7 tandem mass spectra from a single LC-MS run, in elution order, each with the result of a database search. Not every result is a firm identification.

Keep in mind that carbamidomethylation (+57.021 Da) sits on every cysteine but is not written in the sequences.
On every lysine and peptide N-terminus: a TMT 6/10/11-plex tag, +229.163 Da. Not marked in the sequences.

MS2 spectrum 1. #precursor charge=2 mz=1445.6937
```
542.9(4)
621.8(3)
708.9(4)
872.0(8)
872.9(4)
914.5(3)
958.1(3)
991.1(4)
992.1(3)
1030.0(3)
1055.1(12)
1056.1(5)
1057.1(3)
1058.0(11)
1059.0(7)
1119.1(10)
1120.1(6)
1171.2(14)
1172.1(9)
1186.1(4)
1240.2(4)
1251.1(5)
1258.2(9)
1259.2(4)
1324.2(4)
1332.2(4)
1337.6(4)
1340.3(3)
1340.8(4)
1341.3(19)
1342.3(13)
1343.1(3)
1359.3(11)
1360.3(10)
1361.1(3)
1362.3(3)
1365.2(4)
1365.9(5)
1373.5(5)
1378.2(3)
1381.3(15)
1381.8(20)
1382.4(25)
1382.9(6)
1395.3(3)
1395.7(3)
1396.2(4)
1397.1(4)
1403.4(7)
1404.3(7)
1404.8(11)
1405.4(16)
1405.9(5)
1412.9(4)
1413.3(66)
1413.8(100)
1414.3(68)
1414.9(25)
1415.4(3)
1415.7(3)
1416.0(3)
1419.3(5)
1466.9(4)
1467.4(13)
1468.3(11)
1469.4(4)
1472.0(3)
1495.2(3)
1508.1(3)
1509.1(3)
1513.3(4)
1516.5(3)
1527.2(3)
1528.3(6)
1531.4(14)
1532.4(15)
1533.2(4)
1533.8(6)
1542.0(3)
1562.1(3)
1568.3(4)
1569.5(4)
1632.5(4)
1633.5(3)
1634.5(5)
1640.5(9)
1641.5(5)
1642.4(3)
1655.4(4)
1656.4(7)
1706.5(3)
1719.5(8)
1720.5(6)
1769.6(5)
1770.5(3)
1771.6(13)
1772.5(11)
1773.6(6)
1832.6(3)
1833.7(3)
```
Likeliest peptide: NDYSYWLSTPALMPM(ox)NM(ox)APITGR (likely, 75%) or NDYSYWLSTPALM(ox)PMNM(ox)APITGR (long shot, 10%) or NDYSYWLSTPALM(ox)PM(ox)NMAPITGR (long shot, 5%)
Same sequence; the site is what is uncertain.
Protein: Collagen alpha-3(IV) chain (COL4A3, Q01955)
Matched peaks (first sequence): 1058.0 b6; 1059.0 b6 M+1; 1119.1 y10; 1120.1 y10 M+1; 1171.2 b7; 1172.1 b7 M+1; 1258.2 b8; 1259.2 b8 M+1; 1341.3 b9-H2O; 1359.3 b9; 1360.3 b9 M+1; 1531.4 y14; 1532.4 y14 M+1; 1632.5 y15; 1633.5 y15 M+1; 1640.5 b12; 1641.5 b12 M+1; 1719.5 y16; 1720.5 y16 M+1; 1771.6 b13; 1772.5 b13 M+1; 1832.6 y17; 1833.7 y17 M+1

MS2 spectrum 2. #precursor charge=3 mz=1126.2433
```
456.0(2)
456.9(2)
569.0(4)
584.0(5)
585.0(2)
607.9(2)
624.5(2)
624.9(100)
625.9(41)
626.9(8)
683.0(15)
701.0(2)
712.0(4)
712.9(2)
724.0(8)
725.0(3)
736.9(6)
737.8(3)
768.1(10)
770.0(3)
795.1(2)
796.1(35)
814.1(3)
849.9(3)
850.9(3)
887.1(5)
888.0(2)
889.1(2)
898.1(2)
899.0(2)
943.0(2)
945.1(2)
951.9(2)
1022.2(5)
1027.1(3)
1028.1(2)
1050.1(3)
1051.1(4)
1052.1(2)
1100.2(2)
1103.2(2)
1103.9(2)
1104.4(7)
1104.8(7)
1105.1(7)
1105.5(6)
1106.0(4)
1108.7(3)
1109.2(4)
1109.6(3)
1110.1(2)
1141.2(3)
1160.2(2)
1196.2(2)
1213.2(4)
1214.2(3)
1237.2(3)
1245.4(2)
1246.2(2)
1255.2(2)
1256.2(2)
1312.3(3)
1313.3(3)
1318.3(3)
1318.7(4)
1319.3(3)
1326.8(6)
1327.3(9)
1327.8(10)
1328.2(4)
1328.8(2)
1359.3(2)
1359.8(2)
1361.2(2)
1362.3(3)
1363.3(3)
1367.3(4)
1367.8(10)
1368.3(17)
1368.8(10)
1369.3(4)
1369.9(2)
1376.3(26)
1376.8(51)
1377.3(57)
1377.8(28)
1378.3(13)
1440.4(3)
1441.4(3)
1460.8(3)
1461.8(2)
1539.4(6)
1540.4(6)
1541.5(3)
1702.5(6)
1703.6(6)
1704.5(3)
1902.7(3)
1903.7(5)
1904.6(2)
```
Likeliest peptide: QLIQWENNGQVYSLLNSGSEYVPAGPQR (near certain, 99%)
Protein: Lysyl oxidase homolog 1 (LOXL1, Q08397)
Matched peaks: 456.9 y4; 584.0 b3; 585.0 b3 M+1; 624.9 y6; 625.9 y6 M+1; 712.0 b4; 712.9 b4 M+1; 724.0 y7; 725.0 y7 M+1; 887.1 y8; 888.0 y8 M+1; 898.1 b5; 1027.1 b6; 1028.1 b6 M+1; 1108.7 b17²⁺; 1141.2 b7; 1160.2 y11; 1312.3 b9; 1327.3 b21²⁺; 1367.8 b22-H2O²⁺ or b22-NH3²⁺; 1376.8 b22²⁺; 1440.4 b10; 1441.4 b10 M+1; 1539.4 b11; 1540.4 b11 M+1; 1702.5 b12; 1703.6 b12 M+1; 1902.7 b14

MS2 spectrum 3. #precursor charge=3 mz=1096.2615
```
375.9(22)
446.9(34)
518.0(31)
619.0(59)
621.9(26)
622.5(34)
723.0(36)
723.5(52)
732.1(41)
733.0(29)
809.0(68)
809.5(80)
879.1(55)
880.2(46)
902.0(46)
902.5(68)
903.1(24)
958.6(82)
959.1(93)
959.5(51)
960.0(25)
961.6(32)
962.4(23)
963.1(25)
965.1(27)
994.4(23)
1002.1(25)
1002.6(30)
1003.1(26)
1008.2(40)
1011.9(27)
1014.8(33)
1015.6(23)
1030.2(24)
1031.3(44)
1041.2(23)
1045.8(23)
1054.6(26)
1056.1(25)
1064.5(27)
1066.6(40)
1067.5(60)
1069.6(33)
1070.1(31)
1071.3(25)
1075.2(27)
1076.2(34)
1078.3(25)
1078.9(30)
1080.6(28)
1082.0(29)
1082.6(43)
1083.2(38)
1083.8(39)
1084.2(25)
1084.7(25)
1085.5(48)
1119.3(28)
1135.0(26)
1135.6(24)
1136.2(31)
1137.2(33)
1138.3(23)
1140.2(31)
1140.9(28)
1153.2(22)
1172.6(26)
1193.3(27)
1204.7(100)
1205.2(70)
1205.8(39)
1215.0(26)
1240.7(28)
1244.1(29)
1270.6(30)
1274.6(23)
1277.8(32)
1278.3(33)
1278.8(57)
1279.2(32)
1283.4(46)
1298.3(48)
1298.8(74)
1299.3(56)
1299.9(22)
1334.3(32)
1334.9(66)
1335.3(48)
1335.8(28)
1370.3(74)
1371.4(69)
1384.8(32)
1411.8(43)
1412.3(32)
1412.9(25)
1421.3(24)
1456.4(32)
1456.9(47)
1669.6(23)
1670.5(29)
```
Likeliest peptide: KLISEVDSDGDGEISFQEFLTAAK (near certain, 99%)
Protein: Calmodulin-like protein 5 (CALML5, Q9NZT1)
Matched peaks: 375.9 y1; 446.9 y2; 518.0 y3; 619.0 y4; 621.9 b7²⁺; 732.1 y5; 879.1 y6; 902.5 b13²⁺; 959.1 b14²⁺; 1002.6 b15²⁺; 1008.2 y7; 1076.2 b16²⁺; 1119.3 y8-NH3; 1136.2 y8; 1140.2 b17²⁺; 1204.7 b18²⁺; 1278.3 b19²⁺; 1283.4 y9; 1334.9 b20²⁺; 1370.3 y10; 1371.4 y10 M+1; 1384.8 b21²⁺; 1456.4 b23²⁺; 1669.6 y13; 1670.5 y13 M+1

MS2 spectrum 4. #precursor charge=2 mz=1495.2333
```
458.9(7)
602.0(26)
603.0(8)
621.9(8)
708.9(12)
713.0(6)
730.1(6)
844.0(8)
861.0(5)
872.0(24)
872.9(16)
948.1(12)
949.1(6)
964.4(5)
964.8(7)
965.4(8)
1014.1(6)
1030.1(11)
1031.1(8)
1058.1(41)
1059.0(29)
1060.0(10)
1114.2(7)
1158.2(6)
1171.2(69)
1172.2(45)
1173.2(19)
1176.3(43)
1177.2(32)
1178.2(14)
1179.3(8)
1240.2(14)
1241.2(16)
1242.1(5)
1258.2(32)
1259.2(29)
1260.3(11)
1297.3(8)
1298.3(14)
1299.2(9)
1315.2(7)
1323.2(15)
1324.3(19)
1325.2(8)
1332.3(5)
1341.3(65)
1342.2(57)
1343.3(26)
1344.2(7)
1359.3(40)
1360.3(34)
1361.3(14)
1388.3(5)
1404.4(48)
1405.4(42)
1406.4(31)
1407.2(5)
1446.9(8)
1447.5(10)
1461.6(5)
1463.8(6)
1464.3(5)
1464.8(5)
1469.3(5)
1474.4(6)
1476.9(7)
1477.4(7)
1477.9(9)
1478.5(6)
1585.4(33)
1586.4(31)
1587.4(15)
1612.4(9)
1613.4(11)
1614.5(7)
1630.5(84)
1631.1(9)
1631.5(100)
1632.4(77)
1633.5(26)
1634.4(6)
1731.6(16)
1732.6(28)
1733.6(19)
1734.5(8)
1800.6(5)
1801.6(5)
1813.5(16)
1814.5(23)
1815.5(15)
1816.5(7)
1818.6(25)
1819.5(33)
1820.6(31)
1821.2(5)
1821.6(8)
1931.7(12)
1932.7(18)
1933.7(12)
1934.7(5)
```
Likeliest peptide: NDYSYWLSTPEPMPMSM(ox)QPLK (very likely, 85%) or NDYSYWLSTPEPMPM(ox)SMQPLK (long shot, 10%)
Same sequence; the site is what is uncertain.
Protein: Collagen alpha-5(IV) chain (COL4A5, P29400)
Matched peaks (first sequence): 458.9 b2; 621.9 b3; 708.9 b4; 872.0 b5; 872.9 b5 M+1; 948.1 y6; 949.1 y6 M+1; 1058.1 b6; 1059.0 b6 M+1; 1171.2 b7; 1172.2 b7 M+1; 1176.3 y8; 1177.2 y8 M+1; 1240.2 b8-H2O; 1241.2 b8-NH3; 1242.1 b8-NH3 M+1; 1258.2 b8; 1259.2 b8 M+1; 1323.2 y20²⁺; 1341.3 b9-H2O; 1342.2 b9-H2O M+1; 1359.3 b9; 1360.3 b9 M+1; 1404.4 y10; 1405.4 y10 M+1; 1585.4 b11; 1586.4 b11 M+1; 1612.4 y12-H2O; 1613.4 y12-NH3; 1614.5 y12-NH3 M+1; 1630.5 y12; 1731.6 y13; 1800.6 y14-H2O; 1813.5 b13; 1818.6 y14; 1819.5 y14 M+1; 1931.7 y15

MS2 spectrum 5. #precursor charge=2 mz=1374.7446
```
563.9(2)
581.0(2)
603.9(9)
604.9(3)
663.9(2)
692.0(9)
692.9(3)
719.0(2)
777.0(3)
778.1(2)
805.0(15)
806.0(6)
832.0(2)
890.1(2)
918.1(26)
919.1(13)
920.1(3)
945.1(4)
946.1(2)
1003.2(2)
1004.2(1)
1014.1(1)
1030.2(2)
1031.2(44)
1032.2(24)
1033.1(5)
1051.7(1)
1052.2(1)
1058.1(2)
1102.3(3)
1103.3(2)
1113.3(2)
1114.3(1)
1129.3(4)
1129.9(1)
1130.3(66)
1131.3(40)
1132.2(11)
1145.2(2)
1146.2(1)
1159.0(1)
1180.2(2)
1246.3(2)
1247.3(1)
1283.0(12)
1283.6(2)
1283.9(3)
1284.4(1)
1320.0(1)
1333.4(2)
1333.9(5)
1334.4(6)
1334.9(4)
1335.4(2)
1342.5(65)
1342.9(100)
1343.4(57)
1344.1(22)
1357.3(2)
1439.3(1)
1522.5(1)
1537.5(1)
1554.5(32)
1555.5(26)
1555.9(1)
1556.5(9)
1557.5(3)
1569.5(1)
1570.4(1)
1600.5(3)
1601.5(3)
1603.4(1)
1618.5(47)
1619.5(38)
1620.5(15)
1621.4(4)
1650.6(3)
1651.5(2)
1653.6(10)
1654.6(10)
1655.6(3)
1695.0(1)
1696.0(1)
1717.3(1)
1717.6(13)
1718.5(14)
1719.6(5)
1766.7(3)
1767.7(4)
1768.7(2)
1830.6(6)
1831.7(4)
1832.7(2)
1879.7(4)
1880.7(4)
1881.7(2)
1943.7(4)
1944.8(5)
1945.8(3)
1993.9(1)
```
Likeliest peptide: GYNQILIVPM(ox)GATSILIDEAAASR (near certain, 98%)
Protein: Papilin (PAPLN, O95428)
Matched peaks: 563.9 b3; 603.9 y6; 604.9 y6 M+1; 692.0 b4; 692.9 b4 M+1; 777.0 a5; 805.0 b5; 806.0 b5 M+1; 918.1 b6; 919.1 b6 M+1; 945.1 y9; 946.1 y9 M+1; 1003.2 a7; 1031.2 b7; 1032.2 b7 M+1; 1102.3 a8; 1113.3 b8-NH3; 1114.3 b8-NH3 M+1; 1130.3 b8; 1131.3 b8 M+1; 1145.2 y11; 1146.2 y11 M+1; 1246.3 y12; 1247.3 y12 M+1; 1600.5 y16-H2O; 1618.5 y16; 1619.5 y16 M+1; 1717.6 y17; 1718.5 y17 M+1; 1830.6 y18; 1831.7 y18 M+1; 1943.7 y19; 1944.8 y19 M+1

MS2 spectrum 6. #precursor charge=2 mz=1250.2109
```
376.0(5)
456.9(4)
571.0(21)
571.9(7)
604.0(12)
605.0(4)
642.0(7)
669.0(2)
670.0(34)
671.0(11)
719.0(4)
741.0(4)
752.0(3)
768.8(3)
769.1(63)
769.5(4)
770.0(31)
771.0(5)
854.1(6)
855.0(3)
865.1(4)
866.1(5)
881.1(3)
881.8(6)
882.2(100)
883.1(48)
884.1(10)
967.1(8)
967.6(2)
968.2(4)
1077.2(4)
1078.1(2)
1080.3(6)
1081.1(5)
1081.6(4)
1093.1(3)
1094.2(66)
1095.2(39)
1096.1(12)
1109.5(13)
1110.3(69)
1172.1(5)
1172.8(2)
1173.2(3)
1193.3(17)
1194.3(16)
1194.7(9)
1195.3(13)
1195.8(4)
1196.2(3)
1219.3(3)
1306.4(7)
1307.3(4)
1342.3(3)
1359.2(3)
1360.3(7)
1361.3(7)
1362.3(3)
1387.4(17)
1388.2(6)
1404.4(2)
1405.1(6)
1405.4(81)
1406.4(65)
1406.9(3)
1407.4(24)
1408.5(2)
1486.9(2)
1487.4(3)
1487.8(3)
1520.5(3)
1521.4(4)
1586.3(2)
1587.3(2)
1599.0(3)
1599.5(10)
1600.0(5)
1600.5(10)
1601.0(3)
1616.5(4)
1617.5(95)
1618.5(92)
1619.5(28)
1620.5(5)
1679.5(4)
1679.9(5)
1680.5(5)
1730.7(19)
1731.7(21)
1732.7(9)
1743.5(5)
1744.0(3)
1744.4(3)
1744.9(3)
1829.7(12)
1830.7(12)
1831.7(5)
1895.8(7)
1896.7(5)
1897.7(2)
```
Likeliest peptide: NLNVVIPDPDILTFDLDK (near certain, 99%)
Protein: Protein phosphatase 1L (PPM1L, Q5SGD2)
Matched peaks: 376.0 y1; 456.9 b2; 571.0 b3; 571.9 b3 M+1; 604.0 y3; 605.0 y3 M+1; 642.0 a4; 670.0 b4; 671.0 b4 M+1; 719.0 y4; 741.0 a5; 752.0 b5-NH3; 769.1 b5; 854.1 a6; 865.1 b6-NH3; 866.1 y5; 882.2 b6; 883.1 b6 M+1; 967.1 y6; 1077.2 b8-NH3; 1078.1 b8-NH3 M+1; 1080.3 y7; 1094.2 b8; 1095.2 b8 M+1; 1193.3 y8; 1194.3 y8 M+1; 1306.4 b10; 1307.3 b10 M+1; 1387.4 y10-H2O; 1388.2 y10-H2O M+1; 1405.4 y10; 1406.4 y10 M+1; 1520.5 y11; 1599.5 y12-H2O; 1600.5 y12-NH3; 1616.5 b13-NH3; 1617.5 y12; 1618.5 y12 M+1; 1730.7 y13; 1731.7 y13 M+1; 1829.7 y14; 1830.7 y14 M+1; 1895.8 b15; 1896.7 b15 M+1

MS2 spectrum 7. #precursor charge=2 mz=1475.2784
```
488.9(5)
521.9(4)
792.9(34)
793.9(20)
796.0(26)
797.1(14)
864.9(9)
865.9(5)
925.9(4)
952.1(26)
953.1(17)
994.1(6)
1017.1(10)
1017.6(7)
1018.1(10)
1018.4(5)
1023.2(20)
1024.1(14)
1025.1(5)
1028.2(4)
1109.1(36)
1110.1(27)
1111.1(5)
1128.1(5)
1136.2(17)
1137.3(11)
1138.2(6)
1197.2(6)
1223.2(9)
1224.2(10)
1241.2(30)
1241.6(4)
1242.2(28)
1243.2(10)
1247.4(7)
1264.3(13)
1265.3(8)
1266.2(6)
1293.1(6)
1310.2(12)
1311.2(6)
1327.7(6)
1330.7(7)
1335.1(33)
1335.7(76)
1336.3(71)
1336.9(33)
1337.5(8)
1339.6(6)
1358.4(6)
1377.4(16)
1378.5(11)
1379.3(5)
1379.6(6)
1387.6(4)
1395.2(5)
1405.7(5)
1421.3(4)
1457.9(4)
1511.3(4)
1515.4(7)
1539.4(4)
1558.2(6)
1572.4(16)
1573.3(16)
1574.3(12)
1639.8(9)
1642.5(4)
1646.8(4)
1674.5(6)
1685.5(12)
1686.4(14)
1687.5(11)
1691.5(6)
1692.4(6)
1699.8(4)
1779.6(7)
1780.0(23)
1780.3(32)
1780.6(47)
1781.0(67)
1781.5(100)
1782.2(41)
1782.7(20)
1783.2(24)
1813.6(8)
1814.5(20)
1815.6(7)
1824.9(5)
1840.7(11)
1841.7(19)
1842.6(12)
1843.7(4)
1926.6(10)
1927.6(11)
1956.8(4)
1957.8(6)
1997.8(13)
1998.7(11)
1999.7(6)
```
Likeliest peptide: YETLEEDSNYVLQLAGVGSYLK (very likely, 90%)
Protein: Carbohydrate sulfotransferase 11 (CHST11, Q9NPF2)
Matched peaks: 488.9 y2; 521.9 b2; 796.0 y5; 797.1 y5 M+1; 952.1 y7; 953.1 y7 M+1; 994.1 b6; 1023.2 y8; 1024.1 y8 M+1; 1109.1 b7; 1110.1 b7 M+1; 1136.2 y9; 1137.3 y9 M+1; 1247.4 y10-NH3; 1264.3 y10; 1265.3 y10 M+1; 1293.1 b9-NH3; 1310.2 b9; 1311.2 b9 M+1; 1377.4 y11; 1378.5 y11 M+1; 1572.4 b11; 1573.3 b11 M+1; 1639.8 y13; 1685.5 b12; 1686.4 b12 M+1; 1813.6 b13; 1840.7 y15; 1926.6 b14; 1927.6 b14 M+1; 1997.8 b15; 1998.7 b15 M+1

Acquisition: In terms of species, the sample is from Homo sapiens. Lens capsule and aqueous humor from cataract surgery patients with exfoliation syndrome or exfoliation glaucoma were compared with cataract controls using TMT proteomics. The aim was to define the composition of exfoliation material and find biomarkers. Sample details: material: lens capsule; fraction: 29% acetonitrile elution step. The proteins underwent trypsin digestion. Fragmentation was carried out by CID, with Orbitrap Fusion as the instrument. The fragment scans are low resolution (about ±0.5 m/z).